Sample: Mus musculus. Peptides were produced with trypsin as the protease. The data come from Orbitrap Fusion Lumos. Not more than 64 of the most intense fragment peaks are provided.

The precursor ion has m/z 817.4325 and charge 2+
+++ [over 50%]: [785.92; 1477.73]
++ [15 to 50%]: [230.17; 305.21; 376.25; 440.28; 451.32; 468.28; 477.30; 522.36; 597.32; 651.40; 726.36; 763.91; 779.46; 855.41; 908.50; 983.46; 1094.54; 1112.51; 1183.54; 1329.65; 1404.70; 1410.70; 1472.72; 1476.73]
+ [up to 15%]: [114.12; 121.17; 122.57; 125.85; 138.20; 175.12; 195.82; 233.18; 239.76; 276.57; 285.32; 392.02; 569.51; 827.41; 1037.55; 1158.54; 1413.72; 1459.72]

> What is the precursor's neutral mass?
A neutral mass of 1632.850 Da follows from (m/z − 1.00728) × 2.

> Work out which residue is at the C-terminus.
Lysine, i.e. K.

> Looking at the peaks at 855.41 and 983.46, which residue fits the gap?
The gap is 128.05, which matches glutamine (Q), residue mass 128.06.

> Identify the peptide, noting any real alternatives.
- (tmtpro)-YEEEQEAK(tmtpro) | 0.99

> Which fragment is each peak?
- 305.21: tag ion
- 440.28: a1
- 451.32: y1
- 468.28: b1
- 522.36: y2
- 597.32: b2
- 651.40: y3
- 726.36: b3
- 779.46: y4
- 827.41: a4
- 855.41: b4
- 908.50: y5
- 983.46: b5
- 1037.55: y6
- 1112.51: b6
- 1183.54: b7

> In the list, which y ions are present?
y1, y2, y3, y4, y5 and y6.

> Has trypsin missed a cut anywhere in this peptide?
Count: 0.

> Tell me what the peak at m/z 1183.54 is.
The ion b7 accounts for m/z 1183.54: the first 7 residues (YEEEQEA), charge 1+.

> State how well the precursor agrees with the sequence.
theoretical_mz=817.4319; error=+0.8 ppm.